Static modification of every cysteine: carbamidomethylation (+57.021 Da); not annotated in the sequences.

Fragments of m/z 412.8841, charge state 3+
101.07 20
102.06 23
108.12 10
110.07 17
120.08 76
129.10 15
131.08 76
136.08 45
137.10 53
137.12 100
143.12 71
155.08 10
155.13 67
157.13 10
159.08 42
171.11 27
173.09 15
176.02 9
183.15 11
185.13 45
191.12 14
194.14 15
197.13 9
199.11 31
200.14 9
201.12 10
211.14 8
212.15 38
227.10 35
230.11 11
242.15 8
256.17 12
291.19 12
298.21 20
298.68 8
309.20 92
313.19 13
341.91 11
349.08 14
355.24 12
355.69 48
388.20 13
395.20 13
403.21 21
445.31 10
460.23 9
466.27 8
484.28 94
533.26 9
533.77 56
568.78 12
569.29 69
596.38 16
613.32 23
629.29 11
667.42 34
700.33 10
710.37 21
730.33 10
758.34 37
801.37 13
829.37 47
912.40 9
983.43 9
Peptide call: VAFER[Label:13C(6)15N(4)]GEEPGK[Label:13C(6)15N(2)] (99%)
Calculated monoisotopic mass: 1235.6265 Da
Mass error: +3.2 ppm
From protein: ATP-dependent RNA helicase A (DHX9, Q08211)
Location: 457-467
Peak annotations:
  102.06 imm E
  120.08 imm F
  137.12 y1-18
  143.12 a2
  155.13 y1
  171.11 b2
  194.14 y2-18
  212.15 y2
  291.19 y3-18
  309.20 y3
  460.23 y8^2
  533.77 y9^2
  569.29 y10^2

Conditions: The sample: organism: Homo sapiens; hepatitis C virus; strain: Huh7.5; material: cell lysate streptavidin pull-down; extract: biotinylated proteins, streptavidin enrichment, in-gel trypsin digest. Digestion of the proteins employed trypsin. Tandem mass spectra were obtained on Q Exactive by means of HCD fragmentation.